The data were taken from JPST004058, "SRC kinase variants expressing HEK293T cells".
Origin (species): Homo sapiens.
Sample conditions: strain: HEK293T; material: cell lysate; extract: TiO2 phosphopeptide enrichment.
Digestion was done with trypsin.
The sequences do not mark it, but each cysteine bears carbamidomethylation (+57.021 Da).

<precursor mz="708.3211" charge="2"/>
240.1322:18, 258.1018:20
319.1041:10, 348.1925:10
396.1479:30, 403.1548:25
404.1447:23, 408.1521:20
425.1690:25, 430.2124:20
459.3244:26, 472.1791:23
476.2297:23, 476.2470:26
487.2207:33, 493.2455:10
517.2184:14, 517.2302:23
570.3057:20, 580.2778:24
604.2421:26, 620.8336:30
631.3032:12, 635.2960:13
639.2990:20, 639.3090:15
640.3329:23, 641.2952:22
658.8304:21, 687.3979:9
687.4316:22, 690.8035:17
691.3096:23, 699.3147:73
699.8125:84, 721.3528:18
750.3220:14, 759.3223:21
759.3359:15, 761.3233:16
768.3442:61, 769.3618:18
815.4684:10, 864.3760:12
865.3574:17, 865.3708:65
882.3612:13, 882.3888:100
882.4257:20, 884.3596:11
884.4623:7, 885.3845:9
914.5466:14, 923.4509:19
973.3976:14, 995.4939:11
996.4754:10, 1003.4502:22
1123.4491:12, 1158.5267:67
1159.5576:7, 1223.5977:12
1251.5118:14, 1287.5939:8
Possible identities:
* QEYLNEYEAEK	0.99
Modified residues: none; Precursor error: +1.7 ppm; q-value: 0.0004; Organism: Homo sapiens; Neutral mass: 1414.628 Da
Labelled peaks: 403.1548 b3-H2O, 404.1447 b3-NH3, 476.2297 y4, 517.2302 b4-NH3, 635.2960 y10-H2O++, 639.2990 y5, 699.3147 precursor-H2O++, 699.8125 precursor-NH3++, 750.3220 y6-H2O, 759.3359 b6-H2O, 768.3442 y6, 864.3760 y7-H2O, 865.3574 y7-NH3, 882.3888 y7, 1123.4491 b9-NH3, 1158.5267 y9, 1251.5118 b10-H2O, 1287.5939 y10